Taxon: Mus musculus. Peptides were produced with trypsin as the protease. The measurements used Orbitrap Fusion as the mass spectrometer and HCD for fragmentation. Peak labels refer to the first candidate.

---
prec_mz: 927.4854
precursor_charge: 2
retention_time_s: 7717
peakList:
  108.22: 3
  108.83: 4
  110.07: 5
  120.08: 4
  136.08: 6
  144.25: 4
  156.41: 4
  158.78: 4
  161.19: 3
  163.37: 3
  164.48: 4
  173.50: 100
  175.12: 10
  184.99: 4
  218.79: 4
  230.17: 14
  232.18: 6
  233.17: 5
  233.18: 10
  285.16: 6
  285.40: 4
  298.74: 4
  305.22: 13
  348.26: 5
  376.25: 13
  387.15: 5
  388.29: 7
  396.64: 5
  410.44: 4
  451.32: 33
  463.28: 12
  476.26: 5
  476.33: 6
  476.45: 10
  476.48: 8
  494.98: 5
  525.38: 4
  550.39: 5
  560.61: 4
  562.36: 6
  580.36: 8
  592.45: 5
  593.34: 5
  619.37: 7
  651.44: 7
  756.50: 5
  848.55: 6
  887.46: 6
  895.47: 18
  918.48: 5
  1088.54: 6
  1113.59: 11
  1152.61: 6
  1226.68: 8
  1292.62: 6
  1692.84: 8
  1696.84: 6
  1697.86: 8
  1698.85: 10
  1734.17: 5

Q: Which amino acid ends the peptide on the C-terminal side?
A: K (lysine).

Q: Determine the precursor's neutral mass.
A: Evaluating 2 × (m/z − 1.00728) gives 1852.956 Da.

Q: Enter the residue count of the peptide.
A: 12 amino acid residues.

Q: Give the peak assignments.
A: 451.32: y1; 580.36: y2; 887.46: y4; 1088.54: y7; 1292.62: y9; 376.25: b1; 463.28: b2; 562.36: b3; 619.37: b4; 348.26: a1; 918.48: precursor-H2O++; 120.08: Imm-F; 305.22: intact tag

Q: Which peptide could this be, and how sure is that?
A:
* (+304.21)-ASVGFGGSC(+57.02)FQ(+0.98)K(+304.21)	secure

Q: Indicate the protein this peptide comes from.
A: UDP-glucose 6-dehydrogenase (Ugdh, O70475), residues 268 to 279.

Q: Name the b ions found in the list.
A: b1, b2, b3 and b4.

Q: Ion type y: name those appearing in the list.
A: y1, y2, y4, y7 and y9.

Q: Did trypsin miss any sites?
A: Zero missed sites.